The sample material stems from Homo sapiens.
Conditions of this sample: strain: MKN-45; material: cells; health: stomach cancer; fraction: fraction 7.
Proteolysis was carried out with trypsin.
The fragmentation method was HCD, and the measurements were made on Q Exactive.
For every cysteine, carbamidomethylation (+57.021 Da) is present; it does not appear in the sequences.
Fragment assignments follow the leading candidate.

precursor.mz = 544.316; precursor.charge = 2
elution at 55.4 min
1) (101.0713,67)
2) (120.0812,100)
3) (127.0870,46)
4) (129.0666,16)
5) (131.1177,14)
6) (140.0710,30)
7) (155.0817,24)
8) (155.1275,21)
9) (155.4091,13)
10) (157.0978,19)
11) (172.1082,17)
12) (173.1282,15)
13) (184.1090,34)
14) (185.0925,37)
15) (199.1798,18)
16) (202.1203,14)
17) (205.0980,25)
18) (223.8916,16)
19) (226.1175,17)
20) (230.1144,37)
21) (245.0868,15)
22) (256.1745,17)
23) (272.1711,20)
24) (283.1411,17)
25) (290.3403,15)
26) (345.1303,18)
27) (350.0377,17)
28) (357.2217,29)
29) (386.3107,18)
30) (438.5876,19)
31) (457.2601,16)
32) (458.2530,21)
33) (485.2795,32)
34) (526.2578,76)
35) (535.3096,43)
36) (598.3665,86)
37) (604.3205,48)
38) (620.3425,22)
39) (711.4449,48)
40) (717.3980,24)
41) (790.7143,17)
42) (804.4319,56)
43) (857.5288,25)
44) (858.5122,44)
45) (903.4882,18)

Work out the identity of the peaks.
y1 +K[Label:13C(6)15N(2)] 155.13, y2 +T 256.17, y3 +T 357.22, y4 +Q 485.28, y5 +L 598.37, y6 +L 711.44, y7 +F 858.51, b2 +QT 230.11, a1 101.07, a2 202.12, precursor-H2O(2+) 535.31, Imm-F 120.08

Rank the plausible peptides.
QTFLLQTTK[Label:13C(6)15N(2)]
Confidence: high, 99%

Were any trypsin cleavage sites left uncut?
Zero missed sites.